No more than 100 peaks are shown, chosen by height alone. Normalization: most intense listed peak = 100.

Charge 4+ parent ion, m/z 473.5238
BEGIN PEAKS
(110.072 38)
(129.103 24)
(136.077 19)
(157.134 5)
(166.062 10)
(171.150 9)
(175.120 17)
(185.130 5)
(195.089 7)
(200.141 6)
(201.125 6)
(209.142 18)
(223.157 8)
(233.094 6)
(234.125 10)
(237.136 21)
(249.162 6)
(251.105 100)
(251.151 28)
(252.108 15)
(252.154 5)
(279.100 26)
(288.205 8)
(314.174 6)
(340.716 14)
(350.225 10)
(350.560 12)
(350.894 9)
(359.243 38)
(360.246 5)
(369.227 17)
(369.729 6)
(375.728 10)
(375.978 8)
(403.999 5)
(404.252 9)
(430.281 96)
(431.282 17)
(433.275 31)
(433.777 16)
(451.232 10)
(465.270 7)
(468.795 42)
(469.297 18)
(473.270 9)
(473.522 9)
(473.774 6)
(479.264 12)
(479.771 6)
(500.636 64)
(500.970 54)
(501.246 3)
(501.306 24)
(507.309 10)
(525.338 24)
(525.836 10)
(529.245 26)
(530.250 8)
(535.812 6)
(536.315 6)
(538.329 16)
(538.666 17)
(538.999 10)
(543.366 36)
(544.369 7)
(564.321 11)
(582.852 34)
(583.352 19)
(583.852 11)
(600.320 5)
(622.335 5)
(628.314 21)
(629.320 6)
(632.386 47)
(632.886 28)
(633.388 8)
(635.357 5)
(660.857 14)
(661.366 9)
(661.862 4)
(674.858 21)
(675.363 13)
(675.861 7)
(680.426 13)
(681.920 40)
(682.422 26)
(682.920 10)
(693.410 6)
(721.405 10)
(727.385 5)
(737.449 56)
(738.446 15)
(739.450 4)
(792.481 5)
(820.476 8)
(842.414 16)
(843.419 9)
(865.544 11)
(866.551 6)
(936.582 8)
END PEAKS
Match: DYIHVVDLAKGHIAALR
Match probability: 0.99
Molecular formula: C86H139N25O23
Bonds covered: 15 of 16
Protein match: UDP-glucose 4-epimerase (GALE, Q14376)
Protein positions: 240-256
Fragment ions:
251.11,a2
430.28,y4
500.64,y14+++
737.45,y7
500.97,y14+++ M+1
632.39,y12++
468.80,y9++
681.92,y13++
110.07,imm H
359.24,y3
543.37,y5
582.85,y11++
433.28,y8++
632.89,y12++ M+1
251.15,int IH
279.10,b2
682.42,y13++ M+1
529.25,b4
501.31,y14+++ M+2
525.34,y10++
628.31,b5
674.86,b12++
237.14,int HV
583.35,y11++ M+1
136.08,imm Y
209.14,int HV-CO
469.30,y9++ M+1
369.23,y7++
175.12,y1
538.67,y15+++ M+1
431.28,y4 M+1
433.78,y8++ M+1
842.41,b7
538.33,y15+++
252.11,a2 M+1
738.45,y7 M+1
340.72,y6++
680.43,y6
675.36,b12++ M+1
350.56,y10+++
583.85,y11++ M+2
865.54,y8
375.73,y14++++
539.00,y15+++ M+2
451.23,int HVVD
682.92,y13++ M+2
525.84,y10++ M+1
350.89,y10+++ M+1
404.25,y15++++ M+1
473.52,parent++++
843.42,b7 M+1
936.58,y9
375.98,y14++++ M+1
530.25,b4 M+1
633.39,y12++ M+2
288.21,y2
223.16,int IH-CO
195.09,int GH
675.86,b12++ M+2
544.37,y5 M+1
866.55,y8 M+1
200.14,int AK
473.77,parent++++ M+1
369.73,y7++ M+1
314.17,int VVD
629.32,b5 M+1
727.39,b6
600.32,a5
252.15,int IH M+1
360.25,y3 M+1
404.00,y15++++
185.13,int LA
157.13,int LA-CO
739.45,y7 M+2
501.25,a4

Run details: The sample originates from Homo sapiens. Digest: trypsin. Fragmentation was done with HCD.